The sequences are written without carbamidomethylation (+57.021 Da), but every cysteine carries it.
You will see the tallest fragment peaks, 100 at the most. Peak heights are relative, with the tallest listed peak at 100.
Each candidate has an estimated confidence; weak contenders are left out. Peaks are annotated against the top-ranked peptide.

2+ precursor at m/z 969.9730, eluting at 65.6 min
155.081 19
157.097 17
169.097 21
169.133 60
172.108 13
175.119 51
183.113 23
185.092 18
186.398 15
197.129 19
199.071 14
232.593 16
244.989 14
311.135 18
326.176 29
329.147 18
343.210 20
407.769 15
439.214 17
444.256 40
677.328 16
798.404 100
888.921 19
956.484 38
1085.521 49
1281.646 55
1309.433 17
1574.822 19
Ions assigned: y1 = 175.119, y3 = 343.210, y4 = 444.256, y8 = 798.404, y10 = 956.484, y11 = 1085.521, y13 = 1281.646, b2-H2O = 183.113, int. GP = 155.081, int. PS-CO = 157.097, int. AP = 169.097, int. PV-CO = 169.133, int. PS = 185.092, int. PV = 197.129, int. SGPS = 329.147
Best match: VTESGPSPVESAPAGETPAR - good
Elemental formula: C81H131N23O32 | Calculated mass: 1937.9330 Da | Error: -0.8 ppm | Explained intensity: 71% | Protein's organism: Chlamydomonas reinhardtii | Precursor neutral mass: 1937.931 Da | Order not fixed by the main ion series: V1-S7, P8-V9, S11-A12, P13-E16, P18-A19

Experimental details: Sample species: Chlamydomonas reinhardtii. Protease used: trypsin. Run on Q Exactive HF, fragmented with HCD.